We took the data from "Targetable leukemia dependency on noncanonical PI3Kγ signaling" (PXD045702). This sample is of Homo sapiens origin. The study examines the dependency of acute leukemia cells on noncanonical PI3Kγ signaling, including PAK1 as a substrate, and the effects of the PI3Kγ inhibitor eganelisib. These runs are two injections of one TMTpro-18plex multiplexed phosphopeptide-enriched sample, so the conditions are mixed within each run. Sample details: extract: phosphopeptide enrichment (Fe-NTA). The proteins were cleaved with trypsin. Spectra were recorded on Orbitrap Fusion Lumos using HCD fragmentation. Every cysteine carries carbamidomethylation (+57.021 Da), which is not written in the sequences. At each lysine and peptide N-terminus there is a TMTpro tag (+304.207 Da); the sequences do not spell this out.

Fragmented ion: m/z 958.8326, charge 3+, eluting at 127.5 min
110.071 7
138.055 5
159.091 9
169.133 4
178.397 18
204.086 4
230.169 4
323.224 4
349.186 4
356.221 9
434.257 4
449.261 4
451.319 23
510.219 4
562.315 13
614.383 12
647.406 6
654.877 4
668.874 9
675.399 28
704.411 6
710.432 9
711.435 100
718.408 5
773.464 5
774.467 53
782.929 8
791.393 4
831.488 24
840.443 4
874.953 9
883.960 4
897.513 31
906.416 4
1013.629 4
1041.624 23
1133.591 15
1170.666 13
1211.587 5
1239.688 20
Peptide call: EQIVGPLES[+79.9663]PVEDSLWPYK
Est. probability: 99%
Monoisotopic mass: 2873.4749 Da | Precursor mass error: +0.4 ppm | Explained intensity: 72% | Backbone bonds with an ion: 11 of 18 | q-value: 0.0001 | Protein match: Deoxynucleoside triphosphate triphosphohydrolase SAMHD1 (SAMHD1, Q9Y3Z3) | Position in protein: 270-288 | Neutral mass: 2873.476 Da | Residues the ladder does not order: P6-L7, S9-L15
Fragment assignments: imm W at 159.091, y3^2+ at 356.221, b1 at 434.257, y4^2+ at 449.261, y1 at 451.319, b2 at 562.315, y2 at 614.383, a3 at 647.406, b3 at 675.399, y3 at 711.435, b4 at 774.467, b5 at 831.488, y4 at 897.513, a7 at 1013.629, b7 at 1041.624, b8 at 1170.666, b9-H3PO4 at 1239.688